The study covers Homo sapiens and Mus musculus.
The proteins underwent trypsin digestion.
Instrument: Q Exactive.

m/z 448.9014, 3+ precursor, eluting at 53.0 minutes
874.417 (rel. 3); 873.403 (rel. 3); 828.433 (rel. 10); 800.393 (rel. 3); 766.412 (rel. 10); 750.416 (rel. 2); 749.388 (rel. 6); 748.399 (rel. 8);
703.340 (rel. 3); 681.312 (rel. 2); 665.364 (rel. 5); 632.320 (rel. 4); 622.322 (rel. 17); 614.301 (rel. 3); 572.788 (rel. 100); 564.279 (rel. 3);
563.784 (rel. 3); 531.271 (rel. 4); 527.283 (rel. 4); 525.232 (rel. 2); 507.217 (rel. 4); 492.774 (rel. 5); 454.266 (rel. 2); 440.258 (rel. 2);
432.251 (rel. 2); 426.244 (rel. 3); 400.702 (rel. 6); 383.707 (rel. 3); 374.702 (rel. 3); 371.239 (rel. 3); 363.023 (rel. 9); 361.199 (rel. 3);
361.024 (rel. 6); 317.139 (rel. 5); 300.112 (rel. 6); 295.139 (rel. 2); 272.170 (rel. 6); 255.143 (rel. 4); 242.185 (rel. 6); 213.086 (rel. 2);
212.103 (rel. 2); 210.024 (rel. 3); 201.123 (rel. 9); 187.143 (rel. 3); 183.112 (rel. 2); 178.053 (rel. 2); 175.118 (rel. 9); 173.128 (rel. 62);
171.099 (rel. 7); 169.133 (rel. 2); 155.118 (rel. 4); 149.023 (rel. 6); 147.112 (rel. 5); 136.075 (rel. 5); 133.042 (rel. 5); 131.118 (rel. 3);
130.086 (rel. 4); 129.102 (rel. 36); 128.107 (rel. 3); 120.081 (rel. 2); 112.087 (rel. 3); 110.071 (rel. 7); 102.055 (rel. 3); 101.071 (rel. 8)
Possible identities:
* TVC(cam)RPVTC(cam)VPR | near certain
Precursor mass error: +1.6 ppm
Intensity explained: 54%
Bonds covered: 10 of 10
Neutral mass: 1343.682 Da
Peptide ends: one end was not made by the enzyme
Annotation: 112.087 -> imm(R-17); 133.042 -> imm(C(cam)); 173.128 -> a2; 175.118 -> y1; 183.112 -> b2-18; 201.123 -> b2; 255.143 -> y2-17; 272.170 -> y2; 317.139 -> int. C(cam)R; 371.239 -> y3; 492.774 -> y8^2; 531.271 -> y4; 563.784 -> y9-18^2; 564.279 -> y9-17^2; 572.788 -> y9^2; 614.301 -> b5; 622.322 -> y10^2; 632.320 -> y5; 828.433 -> y7